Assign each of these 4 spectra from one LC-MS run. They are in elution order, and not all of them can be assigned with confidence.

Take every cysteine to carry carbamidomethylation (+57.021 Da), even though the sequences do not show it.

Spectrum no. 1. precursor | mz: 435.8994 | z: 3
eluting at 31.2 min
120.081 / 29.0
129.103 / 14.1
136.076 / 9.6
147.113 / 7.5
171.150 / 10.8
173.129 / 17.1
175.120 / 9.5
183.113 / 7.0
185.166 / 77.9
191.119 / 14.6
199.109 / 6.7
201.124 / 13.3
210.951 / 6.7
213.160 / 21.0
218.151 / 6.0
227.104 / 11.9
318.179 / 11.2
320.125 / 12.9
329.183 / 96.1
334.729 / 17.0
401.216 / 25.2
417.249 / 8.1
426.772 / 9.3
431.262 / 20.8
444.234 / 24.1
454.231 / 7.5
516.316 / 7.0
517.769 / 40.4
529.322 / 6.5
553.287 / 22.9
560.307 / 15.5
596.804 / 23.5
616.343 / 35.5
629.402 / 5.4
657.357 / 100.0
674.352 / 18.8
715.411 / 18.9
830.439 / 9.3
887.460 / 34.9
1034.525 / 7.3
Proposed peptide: LSAFGDVSKPER
Match probability: 99%
Other possibilities: none
Elemental formula: C57H92N16O19; Error: +3.0 ppm; Protein: Endoplasmic reticulum resident protein 44 (ERP44, Q9BS26)
Fragment matches: y9^2 = 517.769, y5 = 616.343, y8 = 887.460, imm. F = 120.081, y3 = 401.216, y8^2 = 444.234, y11^2 = 596.804, y10^2 = 553.287, y6 = 715.411, a2 = 173.129, b2 = 201.124, int. FGD = 320.125, y1 = 175.120, y7 = 830.439, y9 = 1034.525, b2-H2O = 183.113

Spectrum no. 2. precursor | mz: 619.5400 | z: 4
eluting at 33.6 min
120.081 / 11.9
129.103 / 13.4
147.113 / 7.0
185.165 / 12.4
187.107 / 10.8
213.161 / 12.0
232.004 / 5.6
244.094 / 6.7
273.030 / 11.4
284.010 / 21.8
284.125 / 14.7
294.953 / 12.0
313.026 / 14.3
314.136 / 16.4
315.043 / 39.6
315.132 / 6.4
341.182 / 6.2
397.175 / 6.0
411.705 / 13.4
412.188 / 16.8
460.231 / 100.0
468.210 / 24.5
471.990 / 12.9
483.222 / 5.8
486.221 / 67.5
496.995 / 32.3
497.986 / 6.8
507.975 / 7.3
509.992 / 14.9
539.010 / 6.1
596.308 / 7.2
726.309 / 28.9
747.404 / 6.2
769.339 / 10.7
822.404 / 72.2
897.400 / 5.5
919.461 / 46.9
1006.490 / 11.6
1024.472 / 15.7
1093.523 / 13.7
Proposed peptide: PTDTAPGEQAQDVASSPPESSFQK as its M+1 isotope
Match probability: 75%
Other possibilities: PTDTAPGEQAQ(+0.98)DVASSPPESSFQK (confidence 15%)
Protein: Endoplasmic reticulum resident protein 44 (ERP44, Q9BS26)
Fragment matches for the leading candidate: y8^2 = 460.231, y7 = 822.404, b5 = 486.221, y8 = 919.461, b5-H2O = 468.210, int. PGEQ = 412.188, b3 = 314.136, int. PGE = 284.125, y10 = 1093.523, y1-H2O = 129.103, y7^2 = 411.705, imm. F = 120.081, y9 = 1006.490, b8 = 769.339, y5 = 596.308, y1 = 147.113, int. QD = 244.094, int. GEQ = 315.132, b4-H2O = 397.175, int. PGEQA = 483.222, b9 = 897.400

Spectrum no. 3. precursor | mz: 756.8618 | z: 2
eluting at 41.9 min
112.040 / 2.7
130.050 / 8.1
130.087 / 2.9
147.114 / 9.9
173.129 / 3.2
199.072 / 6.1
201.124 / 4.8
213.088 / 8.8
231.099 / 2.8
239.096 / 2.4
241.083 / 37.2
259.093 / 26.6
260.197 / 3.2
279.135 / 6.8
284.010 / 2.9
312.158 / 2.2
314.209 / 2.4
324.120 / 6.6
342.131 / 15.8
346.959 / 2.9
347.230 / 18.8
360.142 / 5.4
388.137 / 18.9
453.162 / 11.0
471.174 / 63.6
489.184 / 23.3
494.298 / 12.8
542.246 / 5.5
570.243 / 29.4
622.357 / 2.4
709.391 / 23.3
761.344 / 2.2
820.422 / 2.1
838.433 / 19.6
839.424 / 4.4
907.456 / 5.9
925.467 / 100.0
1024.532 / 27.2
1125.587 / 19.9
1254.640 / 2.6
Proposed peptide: (+42.01)-SEETVSESQFSLK
Match probability: 99%
Other possibilities: none
Elemental formula: C64H101N15O27; Error: +6.5 ppm; Protein: Mitoguardin 1 (MIGA1, Q8NAN2)
Fragment matches: y8 = 925.467, b4-H2O = 471.174, b2-H2O = 241.083, b5-H2O = 570.243, y9 = 1024.532, b2 = 259.093, b4 = 489.184, y6 = 709.391, y10 = 1125.587, y7 = 838.433, b3 = 388.137, y3 = 347.230, y4 = 494.298, y1 = 147.114, b1 = 130.050, y8-H2O = 907.456, a3 = 360.142, int. TV = 201.124, int. TV-CO = 173.129, y2 = 260.197, y1-NH3 = 130.087, a2 = 231.099, y11 = 1254.640, y5 = 622.357, y7-H2O = 820.422

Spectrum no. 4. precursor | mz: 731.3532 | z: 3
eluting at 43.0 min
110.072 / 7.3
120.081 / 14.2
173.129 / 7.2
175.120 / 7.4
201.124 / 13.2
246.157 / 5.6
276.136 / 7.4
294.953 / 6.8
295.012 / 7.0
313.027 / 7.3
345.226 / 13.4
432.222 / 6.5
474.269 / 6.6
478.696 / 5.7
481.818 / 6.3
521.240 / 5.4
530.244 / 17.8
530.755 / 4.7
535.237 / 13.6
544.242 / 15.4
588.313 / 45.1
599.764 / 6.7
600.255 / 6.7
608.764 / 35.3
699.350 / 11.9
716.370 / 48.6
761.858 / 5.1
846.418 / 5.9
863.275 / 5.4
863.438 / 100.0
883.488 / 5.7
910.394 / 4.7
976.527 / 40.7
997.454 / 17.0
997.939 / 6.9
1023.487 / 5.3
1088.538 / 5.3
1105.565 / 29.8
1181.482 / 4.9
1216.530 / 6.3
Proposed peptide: HM(+15.99)KEDTESLEIFQNEVAR
Match probability: 99%
Other possibilities: none
Elemental formula: C92H146N26O34S; Error: +7.4 ppm; Protein: Endoplasmic reticulum resident protein 44 (ERP44, Q9BS26)
Fragment matches: y7 = 863.438, y6 = 716.370, y5 = 588.313, y8 = 976.527, b10^2 = 608.764, y9 = 1105.565, b9^2 = 544.242, imm. F = 120.081, b9-H2O^2 = 535.237, y3 = 345.226, int. SL = 201.124, y6-NH3 = 699.350, int. FQ = 276.136, y1 = 175.120, imm. H = 110.072, int. SL-CO = 173.129, b10-NH3^2 = 600.255, b10-H2O^2 = 599.764, y4 = 474.269, y7^2 = 432.222, b10 = 1216.530, y7-NH3 = 846.418, b8-H2O^2 = 478.696, y2 = 246.157, y9-NH3 = 1088.538, b8-CH4SO = 910.394

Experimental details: In terms of species, the sample is from Homo sapiens. Fragmented using HCD.